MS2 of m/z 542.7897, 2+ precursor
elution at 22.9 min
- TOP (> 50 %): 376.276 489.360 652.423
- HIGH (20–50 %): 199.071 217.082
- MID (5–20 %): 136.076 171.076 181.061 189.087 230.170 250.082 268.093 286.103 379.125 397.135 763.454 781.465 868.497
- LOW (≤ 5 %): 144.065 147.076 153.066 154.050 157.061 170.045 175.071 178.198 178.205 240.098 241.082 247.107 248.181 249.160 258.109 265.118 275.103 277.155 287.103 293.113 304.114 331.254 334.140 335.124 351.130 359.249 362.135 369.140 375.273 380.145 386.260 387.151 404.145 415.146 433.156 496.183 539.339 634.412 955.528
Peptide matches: {"ESSEYLK[TMT6plex]": 0.99}
Elemental formula: C45[13C]4H78N9[15N]O17 | Share of listed intensity explained: 83% | Bonds covered: 6 of 6 | Organism: Mus musculus | Measured neutral mass: 1083.565 Da | Residues whose order the peaks leave open: none
Annotation: y1 = 376.276, y2 = 489.360, y3 = 652.423, y4 = 781.465, y5 = 868.497, y6 = 955.528, b2 = 217.082, b3 = 304.114, b4 = 433.156, y1-NH3 = 359.249, y3-H2O = 634.412, y4-H2O = 763.454, b2-H2O = 199.071, b3-H2O = 286.103, b4-H2O = 415.146, a2 = 189.087, int. SS-CO = 147.076, int. SS-H2O = 157.061, int. SS = 175.071, int. YL-CO = 249.160, int. EY-CO = 265.118, int. EY-H2O = 275.103, int. YL = 277.155, int. EY = 293.113, int. SEY-H2O = 362.135, int. SEY = 380.145, immonium Y = 136.076, whole tag = 230.170

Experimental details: The biological source of the sample is Mus musculus. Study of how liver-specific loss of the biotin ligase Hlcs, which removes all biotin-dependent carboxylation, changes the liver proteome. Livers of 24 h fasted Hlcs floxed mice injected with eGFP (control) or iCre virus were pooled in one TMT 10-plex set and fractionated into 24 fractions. The sample: run type: fraction series; material: liver; genotype: Hlcs floxed; time: 24 h fasted; tmt mix: eGFP-injected control and iCre-injected Hlcs liver knockout; fraction: 2. Digested with trypsin. Peptides were fragmented with HCD and the spectra were recorded on Orbitrap Fusion Lumos.